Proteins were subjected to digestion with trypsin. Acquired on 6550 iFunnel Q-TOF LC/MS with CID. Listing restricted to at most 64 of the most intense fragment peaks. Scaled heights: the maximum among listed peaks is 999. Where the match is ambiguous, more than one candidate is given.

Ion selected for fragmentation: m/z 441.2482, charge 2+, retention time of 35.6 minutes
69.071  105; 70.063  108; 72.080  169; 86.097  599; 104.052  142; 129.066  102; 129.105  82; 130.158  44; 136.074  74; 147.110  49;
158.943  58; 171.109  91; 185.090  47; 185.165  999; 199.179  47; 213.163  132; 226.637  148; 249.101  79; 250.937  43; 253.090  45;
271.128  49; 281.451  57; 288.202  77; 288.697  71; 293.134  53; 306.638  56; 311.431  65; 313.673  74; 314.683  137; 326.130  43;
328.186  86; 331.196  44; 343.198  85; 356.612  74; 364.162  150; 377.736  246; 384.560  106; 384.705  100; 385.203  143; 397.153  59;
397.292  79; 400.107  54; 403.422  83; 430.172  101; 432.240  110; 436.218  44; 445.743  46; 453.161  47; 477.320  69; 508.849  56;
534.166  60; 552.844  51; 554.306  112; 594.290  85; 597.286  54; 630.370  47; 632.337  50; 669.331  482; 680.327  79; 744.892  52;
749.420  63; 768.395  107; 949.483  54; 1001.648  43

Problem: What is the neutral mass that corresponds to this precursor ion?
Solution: 880.482 Da, where the mass equals 2 times (m/z − 1.00728).

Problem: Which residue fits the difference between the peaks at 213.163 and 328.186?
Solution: Spacing 115.023 -> aspartate (D), residue mass 115.027.

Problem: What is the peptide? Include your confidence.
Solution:
#1 IVDEHLR | 85%

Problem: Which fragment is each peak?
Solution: 72.08 (immonium V); 86.10 (immonium L/I); 185.17 (a2); 213.16 (b2); 288.20 (y2); 328.19 (b3); 384.71 (y6^2+); 432.24 (parent-H2O^2+); 554.31 (y4); 594.29 (b5); 669.33 (y5); 768.40 (y6)

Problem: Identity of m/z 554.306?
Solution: m/z 554.306 = y4; the last 4 residues (EHLR), charge 1+.